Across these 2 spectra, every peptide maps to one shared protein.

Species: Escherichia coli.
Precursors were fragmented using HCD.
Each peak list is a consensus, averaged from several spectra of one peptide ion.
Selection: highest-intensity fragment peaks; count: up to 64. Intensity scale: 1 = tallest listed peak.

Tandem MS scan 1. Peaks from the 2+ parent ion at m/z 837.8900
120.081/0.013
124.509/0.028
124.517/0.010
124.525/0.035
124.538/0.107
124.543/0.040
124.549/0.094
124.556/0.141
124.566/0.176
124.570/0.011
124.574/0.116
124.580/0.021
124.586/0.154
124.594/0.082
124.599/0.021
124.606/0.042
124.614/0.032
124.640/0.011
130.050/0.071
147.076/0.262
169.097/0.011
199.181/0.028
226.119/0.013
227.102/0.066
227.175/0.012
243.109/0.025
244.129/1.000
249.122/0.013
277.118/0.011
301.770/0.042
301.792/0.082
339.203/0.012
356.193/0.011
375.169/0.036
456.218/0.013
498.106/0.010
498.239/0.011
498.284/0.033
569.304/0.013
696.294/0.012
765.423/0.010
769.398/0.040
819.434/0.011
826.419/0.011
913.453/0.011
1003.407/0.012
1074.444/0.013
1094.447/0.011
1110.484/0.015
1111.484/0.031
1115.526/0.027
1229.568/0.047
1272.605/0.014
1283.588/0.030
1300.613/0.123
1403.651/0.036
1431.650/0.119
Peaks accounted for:
- F immonium, 120.081
- y1-NH3, 130.050
- y1, 147.076
- a2, 199.181
- y2-H2O, 226.119
- y2-NH3, 227.102
- b2, 227.175
- y2, 244.129
- y3, 375.169
- y13++, 696.294
- b7, 769.398
- b8, 826.419
- b9, 913.453
- b11, 1115.526
- b12, 1229.568
- a13, 1272.605
- b13-NH3, 1283.588
- b13, 1300.613
- a14, 1403.651
- b14, 1431.650
Assignment: LLGSFNHGSMANAMPQ
Assignment confidence: high
Other contenders: -

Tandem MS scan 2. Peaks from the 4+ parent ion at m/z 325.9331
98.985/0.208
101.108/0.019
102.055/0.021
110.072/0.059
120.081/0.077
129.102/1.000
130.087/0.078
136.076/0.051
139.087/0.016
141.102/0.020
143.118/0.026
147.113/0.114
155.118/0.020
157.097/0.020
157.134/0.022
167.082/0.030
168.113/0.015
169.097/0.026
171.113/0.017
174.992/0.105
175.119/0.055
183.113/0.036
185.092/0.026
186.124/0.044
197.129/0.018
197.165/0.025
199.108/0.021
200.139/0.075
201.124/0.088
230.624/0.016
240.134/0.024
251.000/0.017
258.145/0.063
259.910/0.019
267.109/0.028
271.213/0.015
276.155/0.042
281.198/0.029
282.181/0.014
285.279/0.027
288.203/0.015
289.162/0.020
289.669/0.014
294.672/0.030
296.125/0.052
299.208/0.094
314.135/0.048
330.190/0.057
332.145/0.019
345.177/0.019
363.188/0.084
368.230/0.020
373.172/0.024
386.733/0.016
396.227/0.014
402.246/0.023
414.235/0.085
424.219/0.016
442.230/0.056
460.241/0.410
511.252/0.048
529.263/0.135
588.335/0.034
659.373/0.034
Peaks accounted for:
- a1, 101.108
- E immonium, 102.055
- y1-H2O, 129.102
- y1-NH3, 130.087
- b3-H2O++, 141.102
- int. GL-CO, 143.118
- y1, 147.113
- int. PS-CO, 157.097
- int. PS-H2O, 167.082
- b2-H2O, 168.113
- b2-NH3, 169.097
- int. GL, 171.113
- int. PS, 185.092
- b2, 186.124
- b4-NH3++, 199.108
- int. AK, 200.139
- y4++, 230.624
- y2-H2O, 258.145
- a3, 271.213
- y2, 276.155
- b3-H2O, 281.198
- b3-NH3, 282.181
- y5++, 294.672
- int. PSE-H2O, 296.125
- b3, 299.208
- int. PSE, 314.135
- y6++, 330.190
- y3-H2O, 345.177
- y3, 363.188
- y7++, 386.733
- b4-H2O, 396.227
- b4, 414.235
- y4-H2O, 442.230
- y4, 460.241
- b5-H2O, 511.252
- b5, 529.263
- y5, 588.335
- y6, 659.373
Assignment: KGLDDLAKPSEK
Assignment confidence: high
Other contenders: -

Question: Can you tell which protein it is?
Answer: Pyruvate dehydrogenase [ubiquinone] (poxB, P07003).

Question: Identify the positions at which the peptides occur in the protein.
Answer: KGLDDLAKPSEK (344-355), LLGSFNHGSMANAMPQ (399-414).

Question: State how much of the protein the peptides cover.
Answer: 5% (28 of 572 residues).